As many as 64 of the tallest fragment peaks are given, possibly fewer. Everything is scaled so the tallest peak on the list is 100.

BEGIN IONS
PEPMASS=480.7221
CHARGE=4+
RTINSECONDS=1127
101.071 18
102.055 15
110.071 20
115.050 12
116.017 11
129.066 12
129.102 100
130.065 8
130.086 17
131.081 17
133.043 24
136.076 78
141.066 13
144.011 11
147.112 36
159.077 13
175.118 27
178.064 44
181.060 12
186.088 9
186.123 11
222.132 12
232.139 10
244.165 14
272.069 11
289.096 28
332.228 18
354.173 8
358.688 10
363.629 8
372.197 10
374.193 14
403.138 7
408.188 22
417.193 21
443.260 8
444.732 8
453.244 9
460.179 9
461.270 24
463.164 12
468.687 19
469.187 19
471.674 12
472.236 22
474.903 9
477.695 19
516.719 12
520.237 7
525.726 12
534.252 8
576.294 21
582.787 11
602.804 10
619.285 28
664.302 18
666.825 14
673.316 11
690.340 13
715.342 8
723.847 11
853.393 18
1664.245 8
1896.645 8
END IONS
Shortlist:
  C(cam)QGGANAGHTIYNDEGKK, probability 99%
Mods: carbamidomethylation on C1
Precursor mass error: +0.1 ppm
Matched intensity: 57%
Source protein: Adenylosuccinate synthetase, chloroplastic (PURA, A0A176VFQ6)
Species: Marchantia polymorpha
Residues the ladder does not order: C1-Q2, A7-G8, H9-T10, I11-Y12, G16-K17
What each peak is: 101.071 [immonium Q]; 102.055 [immonium E]; 110.071 [immonium H]; 115.050 [int. GG]; 129.066 [int. GA]; 129.102 [y1-H2O]; 130.086 [y1-NH3]; 133.043 [a1]; 136.076 [immonium Y]; 147.112 [y1]; 186.088 [int. QG]; 186.123 [int. GK]; 222.132 [y4-H2O^2]; 272.069 [b2-NH3]; 289.096 [b2]; 332.228 [y3]; 403.138 [b4]; 443.260 [y4-H2O]; 461.270 [y4]; 468.687 [b10-H2O^2]; 469.187 [b10-H2O^2 isotope]; 477.695 [b10^2]; 525.726 [b11-NH3^2]; 576.294 [y5]; 602.804 [y10^2]; 666.825 [y12^2]; 673.316 [y6-NH3]; 690.340 [y6]; 715.342 [y13-NH3^2]; 723.847 [y13^2]

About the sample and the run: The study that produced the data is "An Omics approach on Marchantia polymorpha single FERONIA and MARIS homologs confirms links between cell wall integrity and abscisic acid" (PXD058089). Derived from Marchantia polymorpha. Recorded for this sample: run type: fraction series; material: thallus with rhizoids; pooled conditions: Tak-1, Tak-2, Mpfer-1, Mpmri-1; extract: strong cation exchange fractionation; fraction: SCX fraction 7. Digestion: trypsin. The measurements used Q Exactive Plus as the mass spectrometer and HCD for fragmentation.